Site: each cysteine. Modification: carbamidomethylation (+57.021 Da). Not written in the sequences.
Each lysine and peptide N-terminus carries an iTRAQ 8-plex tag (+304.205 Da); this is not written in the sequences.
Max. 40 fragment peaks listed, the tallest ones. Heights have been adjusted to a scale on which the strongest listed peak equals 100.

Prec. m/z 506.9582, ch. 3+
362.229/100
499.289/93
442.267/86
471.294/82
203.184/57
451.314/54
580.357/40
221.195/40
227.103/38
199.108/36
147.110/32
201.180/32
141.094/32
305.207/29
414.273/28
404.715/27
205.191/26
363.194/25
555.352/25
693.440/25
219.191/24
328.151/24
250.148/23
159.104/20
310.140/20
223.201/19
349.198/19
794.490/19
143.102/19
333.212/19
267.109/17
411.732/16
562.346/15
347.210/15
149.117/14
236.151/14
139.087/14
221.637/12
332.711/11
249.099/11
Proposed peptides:
#1 GHPETLEK | 0.99
Modifications: only the fixed ones | Elemental formula: C53[13C]14H111N17[15N]2O20 | Calculated mass: 1517.8663 Da | Mass error: -8.9 ppm | Cleavages seen: 6 of 7 | Observed mass: 1517.853 Da
Ion assignments: 250.148 -> b(2)++, 305.207 -> whole tag, 362.229 -> b(1)+, 363.194 -> b(4)++, 404.715 -> b(5)-H2O++, 451.314 -> y(1)+, 471.294 -> a(2)+, 499.289 -> b(2)+, 562.346 -> y(2)-H2O+, 580.357 -> y(2)+, 693.440 -> y(3)+, 794.490 -> y(4)+

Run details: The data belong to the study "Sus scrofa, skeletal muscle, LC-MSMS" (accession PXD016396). The specimen is from Sus scrofa domesticus. Cleaved with trypsin. MS2 spectra: HCD, acquired on Orbitrap Fusion.